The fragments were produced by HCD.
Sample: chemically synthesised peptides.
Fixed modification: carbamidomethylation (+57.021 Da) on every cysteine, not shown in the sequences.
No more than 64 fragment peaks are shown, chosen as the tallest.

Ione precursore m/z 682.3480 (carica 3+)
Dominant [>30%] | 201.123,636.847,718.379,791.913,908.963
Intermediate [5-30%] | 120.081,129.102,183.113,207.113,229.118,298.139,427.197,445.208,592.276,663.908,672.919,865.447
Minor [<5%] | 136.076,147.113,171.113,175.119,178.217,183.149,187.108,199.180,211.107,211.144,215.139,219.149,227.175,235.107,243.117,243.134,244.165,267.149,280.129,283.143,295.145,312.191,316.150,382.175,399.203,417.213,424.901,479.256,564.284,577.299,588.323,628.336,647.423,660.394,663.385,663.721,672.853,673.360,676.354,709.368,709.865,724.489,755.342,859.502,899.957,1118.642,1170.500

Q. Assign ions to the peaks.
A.
175.119 → y1 +R
647.423 → y5
859.502 → y7 +PD
588.323 → y9(2+) +CR
636.847 → y10(2+) +P
718.379 → y11(2+) +Y
791.913 → y12(2+) +F
865.447 → y13(2+) +F
577.299 → y13(3+)
908.963 → y14(2+) +S
229.118 → b2 +EV
316.150 → b3 +S
628.336 → y10-NH3(2+)
709.368 → y11-H2O(2+)
709.865 → y11-NH3(2+)
899.957 → y14-H2O(2+)
211.107 → b2-H2O
298.139 → b3-H2O
445.208 → b4-H2O
592.276 → b5-H2O
755.342 → b6-H2O
201.123 → a2
187.108 → internal VS
199.180 → internal IL-CO
207.113 → internal SF-CO
227.175 → internal IL
235.107 → internal SF
267.149 → internal FF-CO
295.145 → internal FF
382.175 → internal SFF
120.081 → imm(F)
136.076 → imm(Y)

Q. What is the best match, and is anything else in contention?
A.
- EVSFFYPCRPDVFILR: confident, 99%